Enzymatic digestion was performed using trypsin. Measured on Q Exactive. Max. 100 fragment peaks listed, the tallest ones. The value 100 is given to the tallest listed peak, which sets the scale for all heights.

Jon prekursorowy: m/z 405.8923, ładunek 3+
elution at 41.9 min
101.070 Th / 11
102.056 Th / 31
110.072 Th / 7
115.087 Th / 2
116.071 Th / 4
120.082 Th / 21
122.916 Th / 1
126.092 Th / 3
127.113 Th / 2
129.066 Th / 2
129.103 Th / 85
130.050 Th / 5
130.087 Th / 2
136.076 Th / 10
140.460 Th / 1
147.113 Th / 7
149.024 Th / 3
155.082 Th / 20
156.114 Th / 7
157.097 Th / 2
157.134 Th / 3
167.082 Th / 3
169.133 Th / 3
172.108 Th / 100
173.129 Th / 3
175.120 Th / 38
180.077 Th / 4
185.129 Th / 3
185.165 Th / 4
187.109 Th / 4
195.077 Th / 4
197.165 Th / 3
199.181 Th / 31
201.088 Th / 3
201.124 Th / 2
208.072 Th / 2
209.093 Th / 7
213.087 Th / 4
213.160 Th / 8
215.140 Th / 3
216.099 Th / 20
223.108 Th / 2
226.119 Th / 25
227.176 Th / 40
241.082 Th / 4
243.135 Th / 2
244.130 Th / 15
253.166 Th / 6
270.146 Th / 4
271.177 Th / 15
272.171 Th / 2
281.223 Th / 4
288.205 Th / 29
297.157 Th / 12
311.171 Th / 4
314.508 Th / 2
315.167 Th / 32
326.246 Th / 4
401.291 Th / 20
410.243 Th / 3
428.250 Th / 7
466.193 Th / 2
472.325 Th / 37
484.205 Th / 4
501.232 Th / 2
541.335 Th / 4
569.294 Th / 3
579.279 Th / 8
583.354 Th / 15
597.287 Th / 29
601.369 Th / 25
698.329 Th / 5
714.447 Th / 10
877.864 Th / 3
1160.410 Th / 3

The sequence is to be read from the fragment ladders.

Precursor m/z = 405.8923, charge = 3+, neutral mass = 1214.655 Da.

The y series is read from the C-terminus and starts from water plus a proton (19.018):
y1 175.120: +156.102 = R
y2 288.205: +113.085 = L/I
y3 401.291: +113.086 = L/I
y4 472.325: +71.034 = A
y5 601.369: +129.044 = E
y6 714.447: +113.078 = L/I
Last y -> MH+ (whole peptide): 501.22 = residues left unassigned

Partial sequence: (501.22 Da)LEALLR. Leu and Ile weigh the same, so both are written L.

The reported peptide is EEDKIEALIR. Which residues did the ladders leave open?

EEDK weighs 501.207, for the gap of 501.22.
Whole peptide: calculated 1214.651 Da, measured 1214.655.

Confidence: high
Fragment matches: 175.120 -> y1, 288.205 -> y2, 401.291 -> y3, 472.325 -> y4, 601.369 -> y5, 714.447 -> y6, 271.177 -> y2-NH3, 583.354 -> y5-H2O, 241.082 -> b2-H2O, 484.205 -> b4-H2O, 597.287 -> b5-H2O, 102.056 -> a1